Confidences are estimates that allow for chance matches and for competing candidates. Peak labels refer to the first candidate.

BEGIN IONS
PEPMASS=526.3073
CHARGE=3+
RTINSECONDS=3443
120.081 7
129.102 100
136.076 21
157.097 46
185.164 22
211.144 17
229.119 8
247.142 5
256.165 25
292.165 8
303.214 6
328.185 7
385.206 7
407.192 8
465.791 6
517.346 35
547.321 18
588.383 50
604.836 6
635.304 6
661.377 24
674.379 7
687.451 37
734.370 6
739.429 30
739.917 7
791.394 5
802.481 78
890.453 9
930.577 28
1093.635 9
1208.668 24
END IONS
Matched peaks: 303.214: y2+ | 517.346: y4+ | 588.383: y5+ | 687.451: y6+ | 802.481: y7+ | 930.577: y8+ | 465.791: y8++ | 1093.635: y9+ | 547.321: y9++ | 1208.668: y10+ | 604.836: y10++ | 661.377: y11++ | 739.429: y13++ | 157.097: b2+ | 256.165: b3+ | 890.453: b8+ | 129.102: a2+ | 229.119: internal-ID | 292.165: internal-YK | 328.185: internal-VID | 385.206: internal-GVID | 407.192: internal-DYK | 136.076: Imm-Y
Leading candidate: VGVIDYKDVATLRK, confident
Elemental formula: C71H121N19O21; Calculated mass: 1575.8984 Da; Error: +1.0 ppm; Explained intensity: 88%; Protein match: 30S ribosomal protein S18 (rpsR, A0ACD4B6I2); Location: 27-40

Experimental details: Biological source: Microbacterium sp. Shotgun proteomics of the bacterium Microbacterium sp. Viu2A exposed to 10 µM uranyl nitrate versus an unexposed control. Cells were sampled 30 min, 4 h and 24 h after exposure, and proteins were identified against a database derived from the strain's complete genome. Conditions of this sample: strain: Viu2A. Protein cleavage by trypsin. Acquisition was done on Q Exactive HF.